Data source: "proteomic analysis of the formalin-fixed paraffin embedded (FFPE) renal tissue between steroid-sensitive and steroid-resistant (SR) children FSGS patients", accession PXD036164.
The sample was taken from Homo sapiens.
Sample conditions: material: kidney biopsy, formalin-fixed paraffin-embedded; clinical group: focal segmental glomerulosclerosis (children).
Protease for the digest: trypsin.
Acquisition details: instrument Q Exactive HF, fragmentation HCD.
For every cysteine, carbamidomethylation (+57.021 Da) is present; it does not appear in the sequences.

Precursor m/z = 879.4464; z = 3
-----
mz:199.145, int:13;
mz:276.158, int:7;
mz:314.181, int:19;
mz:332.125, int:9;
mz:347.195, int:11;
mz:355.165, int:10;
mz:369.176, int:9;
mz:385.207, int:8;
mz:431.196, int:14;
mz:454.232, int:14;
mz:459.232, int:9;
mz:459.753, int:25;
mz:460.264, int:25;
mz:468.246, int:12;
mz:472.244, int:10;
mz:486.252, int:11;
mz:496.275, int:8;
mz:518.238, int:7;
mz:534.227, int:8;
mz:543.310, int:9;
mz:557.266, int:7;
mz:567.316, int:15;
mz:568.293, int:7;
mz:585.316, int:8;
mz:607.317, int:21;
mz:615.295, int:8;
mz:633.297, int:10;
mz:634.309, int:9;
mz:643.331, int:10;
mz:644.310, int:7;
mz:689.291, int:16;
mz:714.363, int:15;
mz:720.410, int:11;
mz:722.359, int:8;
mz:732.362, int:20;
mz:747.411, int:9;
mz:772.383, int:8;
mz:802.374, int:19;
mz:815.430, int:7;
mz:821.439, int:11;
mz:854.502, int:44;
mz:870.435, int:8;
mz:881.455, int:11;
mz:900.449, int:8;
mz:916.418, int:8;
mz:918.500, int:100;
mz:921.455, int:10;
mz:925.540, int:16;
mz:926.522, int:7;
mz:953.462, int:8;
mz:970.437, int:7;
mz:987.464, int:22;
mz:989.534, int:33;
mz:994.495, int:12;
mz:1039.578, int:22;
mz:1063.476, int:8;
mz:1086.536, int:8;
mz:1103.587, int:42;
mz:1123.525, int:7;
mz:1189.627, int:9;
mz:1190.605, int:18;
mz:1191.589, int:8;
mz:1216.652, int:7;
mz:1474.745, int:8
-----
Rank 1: VVDASIMPSM(diox)VSGNLNAPTIM(ox)IAEK 80% or VVDASIM(diox)PSMVSGNLNAPTIM(ox)IAEK 10%
Source protein: Choline dehydrogenase, mitochondrial (CHDH, Q8NE62)
Protein's organism: Homo sapiens
Observed mass: 2635.317 Da
Peak labels for the leading candidate:
m/z 276.158: y2 +EK
m/z 347.195: y3 +A
m/z 607.317: y5 +M(ox)I
m/z 821.439: y7 +TI
m/z 918.500: y8 +P
m/z 459.753: y8^2+
m/z 989.534: y9 +A
m/z 1103.587: y10 +N
m/z 1216.652: y11 +L
m/z 1474.745: y14 +SGN
m/z 199.145: b2 +VV
m/z 385.207: b4 +DA
m/z 472.244: b5 +S
m/z 585.316: b6 +I
m/z 900.449: b9 +MPS
m/z 1063.476: b10 +M(diox)
m/z 854.502: y8-64
m/z 925.540: y9-64
m/z 1039.578: y10-64
m/z 1086.536: y10-17
m/z 454.232: b5-18
m/z 567.316: b6-18
m/z 459.232: int PTIM(ox)
m/z 534.227: int PSM(diox)VS